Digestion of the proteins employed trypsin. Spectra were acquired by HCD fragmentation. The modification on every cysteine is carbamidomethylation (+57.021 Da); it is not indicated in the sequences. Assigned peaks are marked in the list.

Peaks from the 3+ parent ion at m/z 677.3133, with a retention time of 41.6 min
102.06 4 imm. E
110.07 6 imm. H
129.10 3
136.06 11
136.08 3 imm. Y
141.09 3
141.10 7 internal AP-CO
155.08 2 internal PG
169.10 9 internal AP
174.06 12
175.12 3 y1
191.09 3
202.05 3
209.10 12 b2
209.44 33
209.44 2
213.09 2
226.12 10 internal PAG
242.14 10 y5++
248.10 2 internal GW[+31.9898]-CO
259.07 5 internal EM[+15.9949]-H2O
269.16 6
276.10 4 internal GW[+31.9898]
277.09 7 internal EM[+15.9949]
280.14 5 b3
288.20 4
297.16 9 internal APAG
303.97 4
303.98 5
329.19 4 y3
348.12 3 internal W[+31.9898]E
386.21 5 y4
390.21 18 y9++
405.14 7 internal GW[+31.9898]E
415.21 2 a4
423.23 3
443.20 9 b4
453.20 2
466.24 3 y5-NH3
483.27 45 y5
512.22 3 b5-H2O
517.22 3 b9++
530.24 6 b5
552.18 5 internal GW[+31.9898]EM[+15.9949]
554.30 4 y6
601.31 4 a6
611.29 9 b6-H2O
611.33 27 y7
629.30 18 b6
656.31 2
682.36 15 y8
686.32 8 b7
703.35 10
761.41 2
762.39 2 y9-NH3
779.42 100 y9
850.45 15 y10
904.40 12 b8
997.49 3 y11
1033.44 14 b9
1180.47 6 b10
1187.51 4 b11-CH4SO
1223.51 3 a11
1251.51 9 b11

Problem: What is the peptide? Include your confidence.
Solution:
1. HAAYSVGW[+31.9898]EM[+15.9949]APAGAPGPGR, 0.90

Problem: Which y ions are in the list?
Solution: y1, y3, y4, y5, y6, y7, y8, y9, y10 and y11.